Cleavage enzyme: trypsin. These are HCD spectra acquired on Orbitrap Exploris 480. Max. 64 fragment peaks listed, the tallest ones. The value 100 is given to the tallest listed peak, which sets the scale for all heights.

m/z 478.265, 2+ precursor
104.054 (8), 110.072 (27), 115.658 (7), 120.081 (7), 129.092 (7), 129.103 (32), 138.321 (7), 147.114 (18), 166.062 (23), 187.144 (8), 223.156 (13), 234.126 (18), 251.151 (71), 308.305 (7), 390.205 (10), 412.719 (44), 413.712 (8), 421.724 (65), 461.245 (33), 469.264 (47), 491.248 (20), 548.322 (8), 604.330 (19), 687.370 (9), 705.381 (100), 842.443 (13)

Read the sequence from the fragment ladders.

Precursor neutral mass is 954.515 Da (m/z 478.265, charge state 2+).

The y ions, taken from the C-terminus, build up from water plus a proton (19.018):
y1 147.114: +128.096 = K
y(n) 390.205: +243.091 = a gap that may be D + Q, or E + N, or G + W (this step gives no order)
y(n) 491.248: +101.043 = T
y(n) 604.330: +113.082 = L/I
y(n) 705.381: +101.051 = T
y(n) 842.443: +137.062 = H
Remaining mass between the last y ion and MH+: 113.08 = L/I

These singly charged ions give only part of the sequence: LHTLT<gap 243.091>K. Read L as L or I.

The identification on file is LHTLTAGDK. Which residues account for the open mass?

AGD accounts for the 243.091 gap (calc. 243.086).
Total: 954.513 Da calculated, 954.515 Da from the precursor.

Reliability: 99%
Annotated peaks: 110.072 Imm-H, 129.103 y1-H2O, 147.114 y1, 223.156 a2, 251.151 b2, 390.205 y4, 412.719 y8-H2O++, 421.724 y8++, 469.264 precursor-H2O++, 491.248 y5, 548.322 b5-H2O, 604.330 y6, 687.370 y7-H2O, 705.381 y7, 842.443 y8